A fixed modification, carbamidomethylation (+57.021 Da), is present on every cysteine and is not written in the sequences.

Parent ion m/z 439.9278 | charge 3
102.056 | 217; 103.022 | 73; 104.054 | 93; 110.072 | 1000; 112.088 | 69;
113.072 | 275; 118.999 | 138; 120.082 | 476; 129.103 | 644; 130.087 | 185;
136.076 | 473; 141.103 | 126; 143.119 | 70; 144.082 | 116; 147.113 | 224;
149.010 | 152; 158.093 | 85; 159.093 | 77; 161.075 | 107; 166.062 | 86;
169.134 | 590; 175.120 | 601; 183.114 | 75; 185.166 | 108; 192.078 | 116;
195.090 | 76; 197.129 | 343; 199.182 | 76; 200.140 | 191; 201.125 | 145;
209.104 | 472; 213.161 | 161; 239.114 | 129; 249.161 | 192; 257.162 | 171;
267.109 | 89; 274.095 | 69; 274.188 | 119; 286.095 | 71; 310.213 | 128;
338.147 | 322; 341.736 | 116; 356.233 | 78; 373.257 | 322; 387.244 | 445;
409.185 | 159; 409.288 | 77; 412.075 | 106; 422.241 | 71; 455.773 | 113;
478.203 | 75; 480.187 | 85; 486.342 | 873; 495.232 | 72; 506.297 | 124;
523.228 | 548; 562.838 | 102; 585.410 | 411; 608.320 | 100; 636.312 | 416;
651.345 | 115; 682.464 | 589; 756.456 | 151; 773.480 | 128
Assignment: AHEANIPVIVVR
Posterior probability: 0.99
Precursor error: +3.9 ppm; Cleavages seen: 10 of 11
Annotation:
102.056 | 217 [immonium E]; 103.022 | 73 [?]; 104.054 | 93 [?]; 110.072 | 1000 [immonium H]; 112.088 | 69 [immonium R-17];
113.072 | 275 [?]; 118.999 | 138 [?]; 120.082 | 476 [?]; 129.103 | 644 [?]; 130.087 | 185 [?];
136.076 | 473 [?]; 141.103 | 126 [?]; 143.119 | 70 [?]; 144.082 | 116 [?]; 147.113 | 224 [?];
149.010 | 152 [?]; 158.093 | 85 [y1-17]; 159.093 | 77 [?]; 161.075 | 107 [?]; 166.062 | 86 [?];
169.134 | 590 [internal PV-28]; 175.120 | 601 [y1]; 183.114 | 75 [?]; 185.166 | 108 [internal VI-28]; 192.078 | 116 [?];
195.090 | 76 [?]; 197.129 | 343 [internal PV]; 199.182 | 76 [?]; 200.140 | 191 [?]; 201.125 | 145 [?];
209.104 | 472 [b2]; 213.161 | 161 [internal VI]; 239.114 | 129 [internal HE-28]; 249.161 | 192 [?]; 257.162 | 171 [y2-17];
267.109 | 89 [internal HE]; 274.095 | 69 [?]; 274.188 | 119 [y2]; 286.095 | 71 [?]; 310.213 | 128 [internal IPV];
338.147 | 322 [b3]; 341.736 | 116 [y6^2]; 356.233 | 78 [y3-17]; 373.257 | 322 [y3]; 387.244 | 445 [?];
409.185 | 159 [b4]; 409.288 | 77 [?]; 412.075 | 106 [?]; 422.241 | 71 [?]; 455.773 | 113 [?];
478.203 | 75 [?]; 480.187 | 85 [?]; 486.342 | 873 [y4]; 495.232 | 72 [a5]; 506.297 | 124 [?];
523.228 | 548 [b5]; 562.838 | 102 [?]; 585.410 | 411 [y5]; 608.320 | 100 [a6]; 636.312 | 416 [b6];
651.345 | 115 [?]; 682.464 | 589 [y6]; 756.456 | 151 [?]; 773.480 | 128 [?]

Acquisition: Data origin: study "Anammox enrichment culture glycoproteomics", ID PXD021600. The study's record names Candidatus Kuenenia stuttgartensis and Candidatus Brocadia sapporoensis. The sample: material: enrichment culture biomass. Digestion was done with trypsin. Instrument used: Q Exactive. Fragmentation used: HCD.